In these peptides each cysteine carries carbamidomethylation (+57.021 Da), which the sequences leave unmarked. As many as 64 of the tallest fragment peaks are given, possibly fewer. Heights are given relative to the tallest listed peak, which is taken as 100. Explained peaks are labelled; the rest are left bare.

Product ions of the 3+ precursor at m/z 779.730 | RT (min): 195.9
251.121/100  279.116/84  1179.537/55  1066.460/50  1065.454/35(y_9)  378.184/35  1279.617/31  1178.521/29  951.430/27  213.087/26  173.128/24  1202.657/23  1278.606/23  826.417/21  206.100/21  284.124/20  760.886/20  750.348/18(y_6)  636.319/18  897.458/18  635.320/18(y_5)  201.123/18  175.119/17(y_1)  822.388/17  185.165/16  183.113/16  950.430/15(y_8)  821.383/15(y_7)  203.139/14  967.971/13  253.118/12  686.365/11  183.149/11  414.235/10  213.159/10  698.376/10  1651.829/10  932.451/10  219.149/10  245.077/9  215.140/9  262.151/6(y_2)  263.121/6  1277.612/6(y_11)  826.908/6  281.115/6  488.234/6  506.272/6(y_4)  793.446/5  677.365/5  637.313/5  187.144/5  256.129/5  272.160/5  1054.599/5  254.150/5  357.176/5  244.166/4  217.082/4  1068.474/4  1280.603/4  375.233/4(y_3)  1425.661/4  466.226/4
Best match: (ac)-SPKWIKMFVLDEADEMLSR
Confidence: 99%
Modifications: acetylation on the N-terminus
Calculated mass: 2336.1545 Da
Share of listed intensity explained: 13%
Backbone bonds with an ion: 10 of 18

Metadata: Sample organism: Homo sapiens. Recorded for this sample: material: colon mucosa biopsy (sigmoid); clinical group: ulcerative colitis (non-inflamed tissue); method: nanoLC C18, Q Exactive Plus, positive DDA, label-free. MS/MS fragmentation: HCD.